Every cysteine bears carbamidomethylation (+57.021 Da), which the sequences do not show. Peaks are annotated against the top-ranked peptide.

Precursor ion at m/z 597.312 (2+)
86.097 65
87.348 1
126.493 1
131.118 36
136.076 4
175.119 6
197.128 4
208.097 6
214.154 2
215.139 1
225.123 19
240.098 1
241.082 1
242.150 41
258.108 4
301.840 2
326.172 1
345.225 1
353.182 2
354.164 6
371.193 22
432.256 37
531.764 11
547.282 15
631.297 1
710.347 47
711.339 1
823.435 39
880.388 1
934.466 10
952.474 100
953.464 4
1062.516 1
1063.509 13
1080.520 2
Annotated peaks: y1 +R (175.119), y3 +GI (345.225), y4 +S (432.256), y5 +D (547.282), y6 +Y (710.347), y7 +I (823.435), y8 +E (952.474), b2 +LQ (242.150), b3 +E (371.193), y8-H2O (934.466), y9-H2O (1062.516), y9-NH3 (1063.509), y9-H2O 2+ (531.764), b2-NH3 (225.123), b3-H2O (353.182), b3-NH3 (354.164), a2 (214.154), internal-QE-H2O (240.098), internal-QE (258.108), Imm-L/I (86.097), Imm-Y (136.076)
Proposed peptide: LQEIYDSGIR
Est. probability: 99%
Modifications: none
Calculated mass: 1192.6088 Da
Share of listed intensity explained: 88%
Cleavages seen: 7 of 9
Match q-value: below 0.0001

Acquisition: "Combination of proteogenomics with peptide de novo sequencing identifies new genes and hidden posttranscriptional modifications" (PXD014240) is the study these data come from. Sample source (organism): Sordaria macrospora. Recorded for this sample: strain: R19027 (wild type); genotype: wild type; genome: PRJNA391581; material: mycelium; time: 7 days; medium: BMM liquid medium; method: trypsin digestion, pH 8. The protease used was trypsin.